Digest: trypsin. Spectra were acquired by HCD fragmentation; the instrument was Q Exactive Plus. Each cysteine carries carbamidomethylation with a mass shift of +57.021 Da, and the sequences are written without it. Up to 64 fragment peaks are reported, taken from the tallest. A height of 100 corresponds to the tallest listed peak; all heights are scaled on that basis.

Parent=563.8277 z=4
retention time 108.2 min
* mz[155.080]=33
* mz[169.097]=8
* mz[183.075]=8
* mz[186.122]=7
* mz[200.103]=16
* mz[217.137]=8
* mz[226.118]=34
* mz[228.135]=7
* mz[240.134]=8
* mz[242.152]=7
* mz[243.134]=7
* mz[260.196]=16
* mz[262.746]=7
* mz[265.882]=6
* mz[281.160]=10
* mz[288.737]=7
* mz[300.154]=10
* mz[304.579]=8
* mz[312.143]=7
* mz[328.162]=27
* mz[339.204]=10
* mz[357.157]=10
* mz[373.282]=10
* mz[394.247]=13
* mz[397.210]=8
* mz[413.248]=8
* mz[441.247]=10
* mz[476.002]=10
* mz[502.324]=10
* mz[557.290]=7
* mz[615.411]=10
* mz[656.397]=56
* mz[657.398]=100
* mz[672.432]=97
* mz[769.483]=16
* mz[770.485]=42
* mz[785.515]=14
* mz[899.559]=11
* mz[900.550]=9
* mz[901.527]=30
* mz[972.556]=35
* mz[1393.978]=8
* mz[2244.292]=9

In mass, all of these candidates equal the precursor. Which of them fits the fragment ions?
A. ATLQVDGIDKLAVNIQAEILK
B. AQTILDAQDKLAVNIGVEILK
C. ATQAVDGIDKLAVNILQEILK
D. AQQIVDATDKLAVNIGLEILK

D, peptide AQQIVDATDKLAVNIGLEILK. Number of matched b and y ions: 3 for A, 4 for B, 3 for C and 10 for D.

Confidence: firm, 99%
Fragment ions: 260.20 y2+ | 373.28 y3+ | 502.32 y4+ | 615.41 y5+ | 672.43 y6+ | 785.52 y7+ | 899.56 y8+ | 200.10 b2+ | 328.16 b3+ | 441.25 b4+ | 183.08 b2-NH3+ | 300.15 int. GLE